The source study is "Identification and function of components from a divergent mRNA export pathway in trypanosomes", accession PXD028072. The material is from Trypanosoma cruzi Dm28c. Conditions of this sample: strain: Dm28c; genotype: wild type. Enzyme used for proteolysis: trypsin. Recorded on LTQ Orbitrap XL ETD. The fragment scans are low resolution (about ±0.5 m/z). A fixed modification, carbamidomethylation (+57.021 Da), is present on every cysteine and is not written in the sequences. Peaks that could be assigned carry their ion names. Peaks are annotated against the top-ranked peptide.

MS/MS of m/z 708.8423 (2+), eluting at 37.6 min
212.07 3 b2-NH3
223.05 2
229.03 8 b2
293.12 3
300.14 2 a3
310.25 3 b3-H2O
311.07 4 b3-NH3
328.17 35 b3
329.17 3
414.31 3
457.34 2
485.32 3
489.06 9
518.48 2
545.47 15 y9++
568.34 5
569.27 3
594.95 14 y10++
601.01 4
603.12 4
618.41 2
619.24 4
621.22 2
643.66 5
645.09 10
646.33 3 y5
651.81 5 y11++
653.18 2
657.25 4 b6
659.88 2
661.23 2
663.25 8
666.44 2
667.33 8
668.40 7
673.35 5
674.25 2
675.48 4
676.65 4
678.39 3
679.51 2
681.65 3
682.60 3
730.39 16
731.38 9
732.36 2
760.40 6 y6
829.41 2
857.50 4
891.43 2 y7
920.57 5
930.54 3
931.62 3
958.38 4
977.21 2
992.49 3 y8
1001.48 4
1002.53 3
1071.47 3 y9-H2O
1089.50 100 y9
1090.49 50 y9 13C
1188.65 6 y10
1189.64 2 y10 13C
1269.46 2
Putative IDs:
1) NNVPTMNQEELK | 0.99
Chemical formula: C58H97N17O22S; Bond coverage: 7 of 11; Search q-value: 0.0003; Neutral mass: 1415.670 Da; Order not shown by the fragments: Q8-K12